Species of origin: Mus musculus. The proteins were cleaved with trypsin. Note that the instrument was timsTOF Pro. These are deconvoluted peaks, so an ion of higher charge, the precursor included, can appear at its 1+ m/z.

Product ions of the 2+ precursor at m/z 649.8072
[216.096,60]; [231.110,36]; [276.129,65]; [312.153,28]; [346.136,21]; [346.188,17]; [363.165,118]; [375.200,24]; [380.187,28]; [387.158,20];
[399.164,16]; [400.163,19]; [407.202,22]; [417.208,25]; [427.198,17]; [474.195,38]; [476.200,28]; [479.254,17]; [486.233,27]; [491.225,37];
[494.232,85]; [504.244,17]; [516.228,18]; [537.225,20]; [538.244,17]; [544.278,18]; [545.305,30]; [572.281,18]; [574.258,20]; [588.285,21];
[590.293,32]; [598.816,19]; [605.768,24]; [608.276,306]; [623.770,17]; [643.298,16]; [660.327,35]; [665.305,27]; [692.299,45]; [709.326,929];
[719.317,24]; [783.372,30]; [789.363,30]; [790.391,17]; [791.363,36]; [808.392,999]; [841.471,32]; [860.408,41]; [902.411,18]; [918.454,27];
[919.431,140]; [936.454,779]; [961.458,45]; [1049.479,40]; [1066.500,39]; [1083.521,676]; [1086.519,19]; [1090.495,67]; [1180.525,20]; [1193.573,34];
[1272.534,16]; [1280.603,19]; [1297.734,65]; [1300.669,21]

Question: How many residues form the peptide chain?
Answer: Residue count: 11.

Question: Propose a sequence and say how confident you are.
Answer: SQFQVTNSMTR [near certain]

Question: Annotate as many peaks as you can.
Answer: 407.202 = y3 | 494.232 = y4 | 608.276 = y5 | 709.326 = y6 | 808.392 = y7 | 936.454 = y8 | 1083.521 = y9 | 216.096 = b2 | 363.165 = b3 | 491.225 = b4 | 590.293 = b5 | 692.299 = y6-NH3 | 790.391 = y7-H2O | 791.363 = y7-NH3 | 918.454 = y8-H2O | 919.431 = y8-NH3 | 1066.500 = y9-NH3 | 1193.573 = y10-H2O | 346.136 = b3-NH3 | 474.195 = b4-NH3 | 572.281 = b5-H2O | 375.200 = internal FQV

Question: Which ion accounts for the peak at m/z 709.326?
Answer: Identity of m/z 709.326: y6 - the last 6 residues (TNSMTR), charge 1+.

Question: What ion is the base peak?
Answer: Assignment for m/z 808.392: y7, i.e. the last 7 residues (VTNSMTR), charge 1+.